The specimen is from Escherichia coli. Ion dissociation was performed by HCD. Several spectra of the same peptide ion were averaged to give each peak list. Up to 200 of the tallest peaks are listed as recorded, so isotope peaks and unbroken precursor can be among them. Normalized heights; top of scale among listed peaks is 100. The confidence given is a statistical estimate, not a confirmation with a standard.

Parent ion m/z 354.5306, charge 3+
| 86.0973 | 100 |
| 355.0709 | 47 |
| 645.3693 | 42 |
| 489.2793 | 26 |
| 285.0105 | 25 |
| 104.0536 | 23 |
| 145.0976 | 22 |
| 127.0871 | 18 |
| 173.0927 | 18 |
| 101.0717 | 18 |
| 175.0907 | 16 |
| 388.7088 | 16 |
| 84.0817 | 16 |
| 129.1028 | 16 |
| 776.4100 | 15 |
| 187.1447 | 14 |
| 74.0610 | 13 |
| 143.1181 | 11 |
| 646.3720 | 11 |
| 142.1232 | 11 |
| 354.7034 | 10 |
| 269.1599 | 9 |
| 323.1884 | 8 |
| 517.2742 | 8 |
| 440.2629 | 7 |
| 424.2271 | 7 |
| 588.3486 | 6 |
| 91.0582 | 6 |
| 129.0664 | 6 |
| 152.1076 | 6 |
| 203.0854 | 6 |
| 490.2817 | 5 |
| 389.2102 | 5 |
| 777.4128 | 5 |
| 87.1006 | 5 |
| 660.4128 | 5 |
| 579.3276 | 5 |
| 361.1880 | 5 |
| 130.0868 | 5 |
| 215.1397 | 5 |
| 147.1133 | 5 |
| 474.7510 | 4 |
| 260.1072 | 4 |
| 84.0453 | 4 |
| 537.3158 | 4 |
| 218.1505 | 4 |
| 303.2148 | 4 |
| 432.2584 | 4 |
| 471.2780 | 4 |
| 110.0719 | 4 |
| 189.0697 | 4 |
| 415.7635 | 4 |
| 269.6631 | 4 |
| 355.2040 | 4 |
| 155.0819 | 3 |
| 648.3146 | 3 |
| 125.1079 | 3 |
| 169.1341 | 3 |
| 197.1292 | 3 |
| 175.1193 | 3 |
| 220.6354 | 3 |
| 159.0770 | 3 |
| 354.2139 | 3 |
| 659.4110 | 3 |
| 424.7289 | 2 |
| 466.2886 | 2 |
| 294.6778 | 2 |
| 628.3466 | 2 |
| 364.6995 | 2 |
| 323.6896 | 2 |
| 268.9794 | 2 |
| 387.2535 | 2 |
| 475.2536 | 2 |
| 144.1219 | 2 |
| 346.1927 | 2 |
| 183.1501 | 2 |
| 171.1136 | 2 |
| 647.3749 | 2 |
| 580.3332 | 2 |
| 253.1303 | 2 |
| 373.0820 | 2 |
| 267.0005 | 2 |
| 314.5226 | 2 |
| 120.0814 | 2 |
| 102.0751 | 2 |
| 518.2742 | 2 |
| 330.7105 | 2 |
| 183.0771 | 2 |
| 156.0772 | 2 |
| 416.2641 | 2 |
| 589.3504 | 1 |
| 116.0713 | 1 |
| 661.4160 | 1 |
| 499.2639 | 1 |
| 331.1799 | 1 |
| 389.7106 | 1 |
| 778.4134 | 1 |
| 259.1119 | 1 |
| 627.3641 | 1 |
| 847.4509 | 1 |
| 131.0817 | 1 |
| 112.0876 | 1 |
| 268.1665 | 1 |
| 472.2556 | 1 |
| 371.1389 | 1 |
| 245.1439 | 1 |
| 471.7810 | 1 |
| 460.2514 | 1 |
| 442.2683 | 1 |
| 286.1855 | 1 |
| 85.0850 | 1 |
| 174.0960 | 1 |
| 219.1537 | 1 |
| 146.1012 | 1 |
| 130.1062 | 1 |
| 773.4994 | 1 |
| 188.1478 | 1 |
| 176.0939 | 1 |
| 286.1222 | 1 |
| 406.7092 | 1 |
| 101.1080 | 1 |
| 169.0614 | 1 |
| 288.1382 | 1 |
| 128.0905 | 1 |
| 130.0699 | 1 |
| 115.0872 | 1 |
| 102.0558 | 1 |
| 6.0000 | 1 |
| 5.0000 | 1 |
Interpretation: LTAMGVGERK (99%)
Chemical formula: C44H80N14O14S; Theoretical neutral mass: 1060.5699 Da; Backbone bonds with an ion: 9 of 9; Protein: Leucine--tRNA ligase (leuS, P07813); Taxon: Escherichia coli
Annotated peaks: 74.0610 y1++; 84.0453 immonium E-H2O; 84.0817 immonium K-NH3; 85.0850 immonium K-NH3 iso1; 86.0973 immonium L/I; 87.1006 immonium L/I iso1; 101.1080 immonium K; 102.0558 immonium E; 104.0536 immonium M; 112.0876 immonium R-NH3; 129.1028 y1-H2O; 130.0868 y1-NH3; 130.1062 y1-H2O iso1; 145.0976 int(TA-CO); 146.1012 int(TA-CO) iso1; 147.1133 y1; 155.0819 int(TA-H2O); 173.0927 int(TA); 174.0960 int(TA) iso1; 175.0907 int(AM-CO); 176.0939 int(AM-CO) iso1; 187.1447 a2; 188.1478 a2 iso1; 189.0697 int(MG); 197.1292 b2-H2O; 203.0854 int(AM); 215.1397 b2; 245.1439 y4++; 260.1072 int(AMG); 268.1665 b3-H2O; 288.1382 int(MGV); 294.6778 y5++; 303.2148 y2; 323.1884 y6++; 323.6896 y6++ iso1; 388.7088 y7++; 389.2102 y7++ iso1; 389.7106 y7++ iso2; 424.2271 y8++; 424.7289 y8++ iso1; 432.2584 y3; 472.2556 y4-NH3; 474.7510 y9++; 475.2536 y9++ iso1; 489.2793 y4; 490.2817 y4 iso1; 588.3486 y5; 589.3504 y5 iso1; 627.3641 y6-H2O; 628.3466 y6-NH3; 645.3693 y6; 646.3720 y6 iso1; 647.3749 y6 iso2; 776.4100 y7; 777.4128 y7 iso1; 778.4134 y7 iso2; 847.4509 y8